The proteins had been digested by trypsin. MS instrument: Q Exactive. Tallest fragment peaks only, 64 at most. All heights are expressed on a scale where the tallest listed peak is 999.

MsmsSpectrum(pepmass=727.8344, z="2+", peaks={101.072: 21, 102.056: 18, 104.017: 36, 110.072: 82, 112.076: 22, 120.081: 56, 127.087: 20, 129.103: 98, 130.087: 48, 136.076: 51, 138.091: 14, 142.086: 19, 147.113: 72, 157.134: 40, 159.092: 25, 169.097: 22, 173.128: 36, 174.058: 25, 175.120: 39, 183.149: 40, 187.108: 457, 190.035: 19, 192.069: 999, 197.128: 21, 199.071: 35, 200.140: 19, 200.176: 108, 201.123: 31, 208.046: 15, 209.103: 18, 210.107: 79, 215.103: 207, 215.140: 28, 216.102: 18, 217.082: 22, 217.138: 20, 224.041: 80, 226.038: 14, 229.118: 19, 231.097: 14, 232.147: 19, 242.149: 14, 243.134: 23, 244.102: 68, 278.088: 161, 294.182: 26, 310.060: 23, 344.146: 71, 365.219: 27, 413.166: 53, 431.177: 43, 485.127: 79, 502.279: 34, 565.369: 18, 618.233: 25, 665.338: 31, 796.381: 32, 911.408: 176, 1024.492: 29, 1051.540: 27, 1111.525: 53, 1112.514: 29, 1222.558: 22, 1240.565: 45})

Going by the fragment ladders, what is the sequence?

The precursor sits at m/z 727.8344 with charge 2+, so the neutral mass is 1453.654 Da.

y-ion series, C-terminus onward, starting at 19.018 (water plus a proton):
y1 147.113: +128.095 = K
y2 294.182: +147.069 = F
y3 365.219: +71.037 = A
y4 502.279: +137.060 = H
y5 665.338: +163.059 = Y
y6 796.381: +131.043 = M
y7 911.408: +115.027 = possibly D
y8 1024.492: +113.084 = L/I
y9 1111.525: +87.033 = S
y10 1240.565: +129.040 = E
Last y ion to whole peptide (MH+): 214.10 = a gap, perhaps D + V

b series, N-terminal residue first, counted from a proton (1.007):
b2 215.103: +214.096 = a gap, perhaps D + V
b3 344.146: +129.043 = E
b4 431.177: +87.031 = S

These steps get as far as <gap 214.096>ESL<gap 115.027>MYHAFK, leaving the gaps open. I and L are not distinguished.

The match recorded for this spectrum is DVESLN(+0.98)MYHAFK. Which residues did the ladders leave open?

DV accounts for the 214.096 gap (calc. 214.095).
N(+0.98) accounts for the 115.027 gap (calc. 115.027).
Total: 1453.655 Da calculated, 1453.654 Da from the precursor.

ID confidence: near certain, 99%
Marked peaks: imm. E (102.056), imm. H (110.072), imm. F (120.081), y1-H2O (129.103), y1-NH3 (130.087), imm. Y (136.076), y1 (147.113), a2 (187.108), b2 (215.103), y2 (294.182), b3 (344.146), y3 (365.219), b4-H2O (413.166), b4 (431.177), y4 (502.279), y5 (665.338), y6 (796.381), y7 (911.408), y8 (1024.492), y9 (1111.525), y10-H2O (1222.558), y10 (1240.565)